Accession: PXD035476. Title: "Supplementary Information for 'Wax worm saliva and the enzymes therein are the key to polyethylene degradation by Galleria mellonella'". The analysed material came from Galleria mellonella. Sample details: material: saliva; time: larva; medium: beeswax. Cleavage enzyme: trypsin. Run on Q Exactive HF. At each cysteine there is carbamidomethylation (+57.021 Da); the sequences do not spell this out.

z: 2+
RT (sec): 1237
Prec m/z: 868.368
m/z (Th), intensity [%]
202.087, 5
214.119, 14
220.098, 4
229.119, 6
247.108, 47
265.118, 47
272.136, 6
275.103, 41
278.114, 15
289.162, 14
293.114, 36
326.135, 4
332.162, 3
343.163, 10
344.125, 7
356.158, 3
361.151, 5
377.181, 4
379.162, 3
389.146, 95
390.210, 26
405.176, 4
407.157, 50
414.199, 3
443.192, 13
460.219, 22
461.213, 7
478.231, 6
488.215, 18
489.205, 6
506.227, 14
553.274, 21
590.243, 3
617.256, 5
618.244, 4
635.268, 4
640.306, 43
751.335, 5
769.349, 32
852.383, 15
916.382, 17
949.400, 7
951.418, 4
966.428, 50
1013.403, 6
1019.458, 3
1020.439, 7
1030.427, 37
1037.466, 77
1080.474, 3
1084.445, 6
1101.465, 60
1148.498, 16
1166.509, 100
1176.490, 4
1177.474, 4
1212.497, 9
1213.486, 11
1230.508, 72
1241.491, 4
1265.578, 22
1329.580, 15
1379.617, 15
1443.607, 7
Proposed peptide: EYNVEANM(ox)ESYTNR 99%
Elemental formula: C71H106N20O29S; Matched intensity: 85%; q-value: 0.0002; Species: Galleria mellonella; Measured neutral mass: 1734.721 Da; Stretches of unproven order: E1-Y2, N13-R14
What each peak is:
mz,ion
289.16,y2
390.21,y3
553.27,y4
640.31,y5
769.35,y6
916.38,y7
1030.43,y8
1101.47,y9
1230.51,y10
1329.58,y11
1443.61,y12
293.11,b2
407.16,b3
506.23,b4
635.27,b5
272.14,y2-NH3
751.34,y6-H2O
852.38,y7-CH4SO
966.43,y8-CH4SO
1013.40,y8-NH3
1037.47,y9-CH4SO
1084.45,y9-NH3
1166.51,y10-CH4SO
1212.50,y10-H2O
1213.49,y10-NH3
1265.58,y11-CH4SO
1379.62,y12-CH4SO
275.10,b2-H2O
389.15,b3-H2O
488.22,b4-H2O
617.26,b5-H2O
618.24,b5-NH3
265.12,a2
379.16,a3
478.23,a4
214.12,NV internal
229.12,VE internal
278.11,YN internal
343.16,NVE internal
377.18,YNV internal
414.20,NVEA internal